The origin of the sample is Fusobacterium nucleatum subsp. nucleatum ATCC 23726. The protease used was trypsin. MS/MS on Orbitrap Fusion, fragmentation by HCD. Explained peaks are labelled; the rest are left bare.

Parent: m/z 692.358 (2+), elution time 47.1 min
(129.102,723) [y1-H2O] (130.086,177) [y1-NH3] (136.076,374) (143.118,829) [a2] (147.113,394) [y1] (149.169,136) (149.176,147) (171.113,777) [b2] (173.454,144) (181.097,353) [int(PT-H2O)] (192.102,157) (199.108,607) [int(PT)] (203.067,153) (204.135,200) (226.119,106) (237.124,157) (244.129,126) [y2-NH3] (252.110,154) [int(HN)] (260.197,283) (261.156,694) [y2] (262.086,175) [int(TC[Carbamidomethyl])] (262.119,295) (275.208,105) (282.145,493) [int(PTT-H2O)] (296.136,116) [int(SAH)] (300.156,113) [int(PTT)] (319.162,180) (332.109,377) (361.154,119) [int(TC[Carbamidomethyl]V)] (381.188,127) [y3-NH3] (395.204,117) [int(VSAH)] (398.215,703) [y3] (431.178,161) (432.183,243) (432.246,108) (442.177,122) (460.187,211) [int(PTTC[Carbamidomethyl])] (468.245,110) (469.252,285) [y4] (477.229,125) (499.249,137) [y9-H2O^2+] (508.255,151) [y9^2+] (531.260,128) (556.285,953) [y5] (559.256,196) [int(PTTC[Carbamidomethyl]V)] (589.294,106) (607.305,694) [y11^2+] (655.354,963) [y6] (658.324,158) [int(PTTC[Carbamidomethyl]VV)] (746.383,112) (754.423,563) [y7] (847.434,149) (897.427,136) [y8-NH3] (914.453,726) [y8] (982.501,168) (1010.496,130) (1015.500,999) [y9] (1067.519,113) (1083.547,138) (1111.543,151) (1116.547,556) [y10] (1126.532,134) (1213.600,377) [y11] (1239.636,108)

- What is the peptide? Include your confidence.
  GIPTTC[Carbamidomethyl]VVSAHNK 0.99

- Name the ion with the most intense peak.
  m/z 1015.500 is assigned as y9, that is, the last 9 residues (TCVVSAHNK), charge 1+.

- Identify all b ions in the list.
  b2.